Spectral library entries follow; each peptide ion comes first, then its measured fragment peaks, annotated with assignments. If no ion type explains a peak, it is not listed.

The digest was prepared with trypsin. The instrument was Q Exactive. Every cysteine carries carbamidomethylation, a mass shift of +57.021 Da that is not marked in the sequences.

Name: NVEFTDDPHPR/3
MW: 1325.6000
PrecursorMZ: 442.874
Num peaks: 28
175.12 21 y1
186.12 69 a2
197.09 4 b2-NH3
201.12 5 int. VE-CO
205.12 4 y3++
207.12 5 int. PH-CO
214.12 15 b2
217.08 5 int. TD
221.13 8 int. FT-CO
229.12 2 int. VE
231.11 18 int. FT-H2O
235.12 22 int. PH
249.12 30 int. FT
253.64 26 y4++
255.14 8 y2-NH3
259.11 5 int. EF-H2O
272.17 64 y2
277.12 4 int. EF
332.11 11 int. TDD
343.16 5 b3
360.15 5 y6-NH3++
409.23 15 y3
479.18 2 int. FTDD
506.28 100 y4
621.31 10 y5
736.33 10 y6
837.38 15 y7
984.44 2 y8
Chance of being right: 99%